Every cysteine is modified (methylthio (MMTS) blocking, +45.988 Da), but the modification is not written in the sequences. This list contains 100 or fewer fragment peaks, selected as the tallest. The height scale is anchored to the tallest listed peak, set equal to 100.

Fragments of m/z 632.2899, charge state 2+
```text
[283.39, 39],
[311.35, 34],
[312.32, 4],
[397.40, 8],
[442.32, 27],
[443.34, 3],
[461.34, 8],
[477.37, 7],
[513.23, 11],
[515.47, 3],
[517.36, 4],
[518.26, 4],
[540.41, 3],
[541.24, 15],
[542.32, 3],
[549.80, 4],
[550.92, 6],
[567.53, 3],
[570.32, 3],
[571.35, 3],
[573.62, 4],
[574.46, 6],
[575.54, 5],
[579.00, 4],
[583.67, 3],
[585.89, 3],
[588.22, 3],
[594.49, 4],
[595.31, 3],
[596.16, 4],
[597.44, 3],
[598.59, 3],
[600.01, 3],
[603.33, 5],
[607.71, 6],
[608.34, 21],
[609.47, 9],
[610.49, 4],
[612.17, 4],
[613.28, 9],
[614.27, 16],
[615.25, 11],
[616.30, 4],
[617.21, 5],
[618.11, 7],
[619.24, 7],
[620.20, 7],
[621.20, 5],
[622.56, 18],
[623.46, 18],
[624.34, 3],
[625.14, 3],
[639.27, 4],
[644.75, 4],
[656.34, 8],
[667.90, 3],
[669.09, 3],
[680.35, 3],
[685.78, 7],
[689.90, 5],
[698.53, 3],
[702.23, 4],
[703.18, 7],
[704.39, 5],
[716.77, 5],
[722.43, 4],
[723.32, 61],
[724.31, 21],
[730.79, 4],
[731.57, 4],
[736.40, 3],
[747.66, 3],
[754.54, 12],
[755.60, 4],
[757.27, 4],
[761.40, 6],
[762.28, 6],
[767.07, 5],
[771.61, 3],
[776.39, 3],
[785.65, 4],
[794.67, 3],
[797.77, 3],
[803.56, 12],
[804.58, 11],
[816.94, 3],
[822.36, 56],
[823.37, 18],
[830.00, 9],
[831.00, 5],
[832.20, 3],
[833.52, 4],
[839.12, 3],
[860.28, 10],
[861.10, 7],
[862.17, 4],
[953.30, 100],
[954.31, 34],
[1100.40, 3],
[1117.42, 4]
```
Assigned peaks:
ion	m/z
a2	283.39
b2	311.35
b3	442.32
y4	461.34
a4	513.23
b4	541.24
b4 iso1	542.32
y5	608.34
y5 iso1	609.47
p-H2O²⁺	623.46
b5	656.34
y6	723.32
y6 iso1	724.31
b6	803.56
y7	822.36
y7 iso1	823.37
y8	953.30
y8 iso1	954.31
b9	1117.42
Top hit: YFMVDFDQAK
Confidence in the match: 99%
Mods: none
Monoisotopic mass: 1262.5642 Da
Matched intensity: 56%
Backbone bonds with an ion: 6 of 9
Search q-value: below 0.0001
Measured neutral mass: 1262.565 Da

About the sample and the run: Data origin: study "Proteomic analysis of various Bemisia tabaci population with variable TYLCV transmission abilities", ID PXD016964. Sample source (organism): Bemisia tabaci. Sample details: material: whole adult insects; medium: cotton seedlings. Digestion enzyme: trypsin. Note that the instrument was LTQ Orbitrap Velos. Fragment tolerance: 0.5 m/z.